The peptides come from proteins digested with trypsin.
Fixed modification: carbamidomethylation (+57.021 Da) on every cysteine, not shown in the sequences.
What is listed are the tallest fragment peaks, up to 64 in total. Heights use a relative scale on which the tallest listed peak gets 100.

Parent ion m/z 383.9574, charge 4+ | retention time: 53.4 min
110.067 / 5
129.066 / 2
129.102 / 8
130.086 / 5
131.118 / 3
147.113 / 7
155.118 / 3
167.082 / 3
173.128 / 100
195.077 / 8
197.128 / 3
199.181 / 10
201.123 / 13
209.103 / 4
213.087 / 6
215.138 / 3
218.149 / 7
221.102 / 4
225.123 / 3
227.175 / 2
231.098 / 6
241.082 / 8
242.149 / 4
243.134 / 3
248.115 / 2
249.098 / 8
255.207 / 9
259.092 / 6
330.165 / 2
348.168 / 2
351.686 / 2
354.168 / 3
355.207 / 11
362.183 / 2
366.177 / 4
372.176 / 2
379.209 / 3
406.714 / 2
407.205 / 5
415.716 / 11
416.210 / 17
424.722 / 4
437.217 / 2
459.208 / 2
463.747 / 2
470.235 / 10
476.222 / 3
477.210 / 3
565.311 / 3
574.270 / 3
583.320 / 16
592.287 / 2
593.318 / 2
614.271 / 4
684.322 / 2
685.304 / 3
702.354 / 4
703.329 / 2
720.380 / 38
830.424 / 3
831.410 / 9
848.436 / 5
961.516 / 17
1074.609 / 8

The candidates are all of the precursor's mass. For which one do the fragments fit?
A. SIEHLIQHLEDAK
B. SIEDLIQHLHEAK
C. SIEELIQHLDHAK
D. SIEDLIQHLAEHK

Which one? C, SIEELIQHLDHAK. Matching b and y ions: 4 for A, 4 for B, 13 for C and 3 for D.

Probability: 99%
Fragment ions: 129.102 -> y1-H2O, 130.086 -> y1-NH3, 147.113 -> y1, 173.128 -> a2, 199.181 -> int LI-CO, 201.123 -> b2, 209.103 -> int HA, 215.138 -> int IE-CO, 218.149 -> y2, 225.123 -> int IE-H2O, 227.175 -> int LI, 231.098 -> int EE-CO, 241.082 -> int EE-H2O, 242.149 -> int IQ, 243.134 -> int IE, 259.092 -> int EE, 330.165 -> b3, 351.686 -> y6-H2O 2+, 354.168 -> int IEE-H2O, 355.207 -> y3, 366.177 -> int HLD, 372.176 -> int IEE, 379.209 -> int IQH, 415.716 -> y7-H2O 2+, 416.210 -> y7-NH3 2+, 424.722 -> y7 2+, 437.217 -> int LDHA, 459.208 -> b4, 470.235 -> y4, 565.311 -> y5-H2O, 583.320 -> y5, 593.318 -> y10-H2O 2+, 720.380 -> y6, 830.424 -> y7-H2O, 831.410 -> y7-NH3, 848.436 -> y7, 961.516 -> y8, 1074.609 -> y9